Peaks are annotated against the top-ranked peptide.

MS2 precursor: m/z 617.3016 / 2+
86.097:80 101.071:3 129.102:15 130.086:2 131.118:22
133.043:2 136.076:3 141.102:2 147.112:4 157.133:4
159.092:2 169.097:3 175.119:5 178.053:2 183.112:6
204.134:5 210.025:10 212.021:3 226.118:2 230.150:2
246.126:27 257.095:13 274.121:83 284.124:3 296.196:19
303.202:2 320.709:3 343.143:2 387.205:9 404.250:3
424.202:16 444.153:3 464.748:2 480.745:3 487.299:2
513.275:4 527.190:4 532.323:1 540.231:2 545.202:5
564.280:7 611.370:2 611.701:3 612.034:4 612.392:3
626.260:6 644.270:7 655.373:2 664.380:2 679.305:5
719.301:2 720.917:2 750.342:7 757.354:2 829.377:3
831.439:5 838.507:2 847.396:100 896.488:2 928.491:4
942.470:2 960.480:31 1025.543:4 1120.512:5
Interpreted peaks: Imm-L/I = 86.10, y1-H2O = 129.10, y1-NH3 = 130.09, Imm-C(cam) = 133.04, int PA-CO = 141.10, y1 = 147.11, int PA = 169.10, y2 = 204.13, a2 = 246.13, b2 = 274.12, int PAD = 284.12, y3 = 303.20, b3 = 387.21, y4 = 404.25, y8++ = 424.20, int PADC[Carbamidomethyl] = 444.15, y9++ = 480.75, int PADC[Carbamidomethyl]T = 545.20, y5 = 564.28, int PADC[Carbamidomethyl]TV = 644.27, y6 = 679.31, y7 = 750.34, y8 = 847.40, y9-H2O = 942.47, y9 = 960.48, y10 = 1120.51
Likeliest peptide: IC[Carbamidomethyl]LPADC[Carbamidomethyl]TVGK
Confidence in the match: 0.99
Modified residues: carbamidomethylation on C2 and carbamidomethylation on C7
Formula: C51H88N14O17S2
Mass error: -0.6 ppm
Explained intensity: 73%
From protein: MAX gene-associated protein (Mga, A2AWL7)
Protein positions: 64-74
Neutral mass: 1232.589 Da

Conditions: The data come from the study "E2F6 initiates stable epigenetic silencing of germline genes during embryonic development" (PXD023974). The sample was taken from Mus musculus. Conditions of this sample: strain: E14TG2a embryonic stem cells; material: nuclear extract; genotype: 3xHA-E2F6 expressing; treatment: anti-HA immunoprecipitation. MS used: Q Exactive Plus.